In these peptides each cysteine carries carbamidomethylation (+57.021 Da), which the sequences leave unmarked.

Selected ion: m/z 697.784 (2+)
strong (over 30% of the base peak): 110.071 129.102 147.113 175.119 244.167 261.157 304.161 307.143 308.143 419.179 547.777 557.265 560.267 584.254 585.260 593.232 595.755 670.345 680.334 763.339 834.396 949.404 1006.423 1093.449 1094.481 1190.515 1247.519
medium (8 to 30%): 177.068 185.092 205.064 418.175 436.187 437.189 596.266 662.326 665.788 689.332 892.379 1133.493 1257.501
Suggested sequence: M[Oxidation]GPSGGEGLECER (confidence 99%)
Chemical formula: C53H87N17O23S2 | Share of listed intensity explained: 37% | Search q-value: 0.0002 | Protein: LIM and SH3 domain protein 1 (LASP1, Q3B7M5) | Protein positions: 131-143 | Neutral mass: 1393.553 Da | Order not shown by the fragments: G8-L9, E10-C11
Explained peaks:
1006.42,y9
595.76,y11²⁺
1093.45,y10
763.34,y6
949.40,y8
175.12,y1
1190.52,y11
1247.52,y12
304.16,y2
593.23,y4
177.07,a2
205.06,b2
892.38,y7
665.79,parent-CH4SO²⁺

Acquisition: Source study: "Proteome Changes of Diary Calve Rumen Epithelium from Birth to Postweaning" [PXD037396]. The sample analysed here came from Bos taurus. The sample: strain: Holstein; material: rumen epithelium. The enzyme used for digestion was trypsin. Instrument and fragmentation method: Q Exactive HF, HCD.